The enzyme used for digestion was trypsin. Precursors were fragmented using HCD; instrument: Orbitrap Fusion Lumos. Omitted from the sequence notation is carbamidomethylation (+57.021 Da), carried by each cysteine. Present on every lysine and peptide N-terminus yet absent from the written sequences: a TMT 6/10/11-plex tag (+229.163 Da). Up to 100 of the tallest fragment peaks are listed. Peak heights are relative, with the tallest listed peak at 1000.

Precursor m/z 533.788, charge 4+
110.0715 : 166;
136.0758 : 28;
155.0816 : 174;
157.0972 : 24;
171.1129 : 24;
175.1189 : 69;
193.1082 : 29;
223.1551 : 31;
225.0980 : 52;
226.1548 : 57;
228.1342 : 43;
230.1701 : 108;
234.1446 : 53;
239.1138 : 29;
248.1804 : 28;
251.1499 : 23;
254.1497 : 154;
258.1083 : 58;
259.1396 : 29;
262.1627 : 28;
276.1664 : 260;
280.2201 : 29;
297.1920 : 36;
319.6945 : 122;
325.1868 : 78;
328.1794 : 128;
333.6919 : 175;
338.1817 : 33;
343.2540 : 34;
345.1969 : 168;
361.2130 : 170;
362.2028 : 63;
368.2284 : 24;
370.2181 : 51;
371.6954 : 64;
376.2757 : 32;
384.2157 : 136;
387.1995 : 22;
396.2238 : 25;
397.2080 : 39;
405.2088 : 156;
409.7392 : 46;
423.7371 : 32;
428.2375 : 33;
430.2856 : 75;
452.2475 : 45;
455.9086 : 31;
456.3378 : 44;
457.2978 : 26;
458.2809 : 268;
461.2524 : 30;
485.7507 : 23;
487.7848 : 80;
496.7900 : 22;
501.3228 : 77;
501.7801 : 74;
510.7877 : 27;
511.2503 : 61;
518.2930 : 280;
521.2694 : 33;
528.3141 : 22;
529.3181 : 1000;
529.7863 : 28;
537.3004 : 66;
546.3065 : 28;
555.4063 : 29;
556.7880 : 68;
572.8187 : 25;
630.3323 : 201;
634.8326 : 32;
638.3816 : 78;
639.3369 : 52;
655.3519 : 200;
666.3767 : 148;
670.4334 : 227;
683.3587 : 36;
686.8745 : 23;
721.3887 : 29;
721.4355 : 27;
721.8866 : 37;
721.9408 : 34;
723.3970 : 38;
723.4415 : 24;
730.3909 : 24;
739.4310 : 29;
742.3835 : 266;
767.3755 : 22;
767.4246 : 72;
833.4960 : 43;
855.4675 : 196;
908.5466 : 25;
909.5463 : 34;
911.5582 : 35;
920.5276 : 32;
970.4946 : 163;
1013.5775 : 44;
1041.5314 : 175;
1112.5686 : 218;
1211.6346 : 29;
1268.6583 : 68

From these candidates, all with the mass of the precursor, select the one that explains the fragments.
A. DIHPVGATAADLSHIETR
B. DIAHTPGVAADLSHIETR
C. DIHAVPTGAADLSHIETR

B fits best. The counts of b and y ions that match are 21 for A, 32 for B and 23 for C.

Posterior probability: 99%
Peak identities: b3 at 529.32; y4 at 518.29; b2 at 458.28; y6 at 742.38; y2 at 276.17; y10 at 1112.57; b11-H2O++ at 630.33; y5 at 655.35; y7 at 855.47; b4++ at 333.69; y9 at 1041.53; int PG at 155.08; b1 at 345.20; immonium H at 110.07; y8 at 970.49; y3 at 405.21; int PGV at 254.15; b4 at 666.38; b5++ at 384.22; y5++ at 328.18; intact tag at 230.17; int PGVA at 325.19; a4 at 638.38; a3 at 501.32; a2 at 430.29; b8-H2O++ at 501.78; b5 at 767.42; y1 at 175.12; y12 at 1268.66; y10++ at 556.79; b9-H2O++ at 537.30; y6++ at 371.70; int PGVAAD at 511.25; int AAD at 258.11; int SH at 225.10; b11++ at 639.34; b7-H2O++ at 452.25; int GVA at 228.13; y13++ at 683.36; y9++ at 521.27; int LSH at 338.18; y7++ at 428.24; y12++ at 634.83; b6-H2O++ at 423.74; y13+++ at 455.91; int HI-CO at 223.16; b7++ at 461.25; int HT at 239.11; y11 at 1211.63; y2-NH3 at 259.14; a5 at 739.43; b9++ at 546.31; b8++ at 510.79; b10-H2O++ at 572.82; int PGVAA at 396.22; int VA at 171.11; int GV at 157.10; b13-H2O++ at 730.39; y8++ at 485.75; int HI at 251.15; b12-H2O++ at 686.87; y3-H2O at 387.20